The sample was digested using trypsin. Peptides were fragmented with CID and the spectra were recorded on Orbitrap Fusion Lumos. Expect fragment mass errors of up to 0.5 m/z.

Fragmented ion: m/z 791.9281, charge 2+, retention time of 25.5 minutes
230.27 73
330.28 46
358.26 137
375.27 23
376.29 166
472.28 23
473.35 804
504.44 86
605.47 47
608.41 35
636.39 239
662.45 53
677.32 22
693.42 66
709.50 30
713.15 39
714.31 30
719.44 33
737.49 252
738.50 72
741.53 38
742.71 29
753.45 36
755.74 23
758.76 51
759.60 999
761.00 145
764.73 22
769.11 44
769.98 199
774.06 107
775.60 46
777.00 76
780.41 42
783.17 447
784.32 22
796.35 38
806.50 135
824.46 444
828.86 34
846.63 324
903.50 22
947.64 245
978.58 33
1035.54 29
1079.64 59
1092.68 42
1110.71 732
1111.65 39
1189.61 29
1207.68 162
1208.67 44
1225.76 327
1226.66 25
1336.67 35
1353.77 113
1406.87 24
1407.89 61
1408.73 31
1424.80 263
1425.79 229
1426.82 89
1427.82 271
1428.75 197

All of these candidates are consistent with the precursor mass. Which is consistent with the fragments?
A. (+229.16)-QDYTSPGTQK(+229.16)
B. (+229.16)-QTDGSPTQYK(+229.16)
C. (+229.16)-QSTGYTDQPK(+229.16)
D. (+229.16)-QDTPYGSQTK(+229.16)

A; (+229.16)-QDYTSPGTQK(+229.16). Ion matches (b and y): 17 for A, 4 for B, 6 for C and 9 for D.

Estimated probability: 99%
What each peak is: 330.28 (a1); 358.26 (b1); 376.29 (y1); 473.35 (b2); 504.44 (y2); 605.47 (y3); 608.41 (a3); 636.39 (b3); 662.45 (y4); 709.50 (a4); 719.44 (b4-H2O); 737.49 (b4); 738.50 (b4 isotope); 741.53 (y5-H2O); 759.60 (y5); 783.17 (precursor-H2O²⁺); 806.50 (b5-H2O); 824.46 (b5); 846.63 (y6); 903.50 (b6-H2O); 947.64 (y7); 978.58 (b7); 1079.64 (b8); 1092.68 (y8-H2O); 1110.71 (y8); 1111.65 (y8 isotope); 1189.61 (b9-H2O); 1207.68 (b9); 1225.76 (y9); 1226.66 (y9 isotope)